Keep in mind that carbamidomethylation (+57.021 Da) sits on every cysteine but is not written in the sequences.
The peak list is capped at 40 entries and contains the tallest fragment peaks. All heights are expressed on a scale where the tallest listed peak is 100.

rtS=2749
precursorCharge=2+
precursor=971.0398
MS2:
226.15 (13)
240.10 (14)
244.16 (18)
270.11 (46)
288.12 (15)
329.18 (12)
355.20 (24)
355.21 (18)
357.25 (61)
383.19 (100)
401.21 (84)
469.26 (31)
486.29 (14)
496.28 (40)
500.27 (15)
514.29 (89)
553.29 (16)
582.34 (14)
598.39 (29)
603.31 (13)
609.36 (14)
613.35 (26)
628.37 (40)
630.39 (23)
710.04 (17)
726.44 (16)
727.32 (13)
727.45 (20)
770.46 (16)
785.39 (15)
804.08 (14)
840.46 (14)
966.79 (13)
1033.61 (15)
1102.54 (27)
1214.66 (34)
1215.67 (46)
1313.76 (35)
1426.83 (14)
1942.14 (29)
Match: DATLIIVGDTTLEQILPK as its M+1 isotope (0.90)
PTMs: none | Elemental formula: C87H150N20O29 | Monoisotopic mass: 1939.0878 Da | Explained intensity: 61% | Protein match: M16 family peptidase (CCNA_02661, A0A0H3CB39) | Residues: 683-700 | Protein's organism: Caulobacter vibrioides
Assigned peaks:
  383.19 b4-H2O
  514.29 b5
  401.21 b4
  357.25 y3
  1215.67 y11 M+1
  270.11 b3-H2O
  496.28 b5-H2O
  1313.76 y12
  1214.66 y11
  598.39 y5
  727.45 y6
  726.44 b7
  770.46 y14^2
  288.12 b3
  609.36 b6-H2O
  1426.83 y13
  226.15 y2-H2O

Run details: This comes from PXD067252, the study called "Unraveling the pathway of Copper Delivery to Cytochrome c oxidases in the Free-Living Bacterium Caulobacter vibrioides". The sample was taken from Caulobacter vibrioides NA1000. The sample: strain: NA1000; material: whole cells. The protease here was trypsin. Instrument: timsTOF Pro.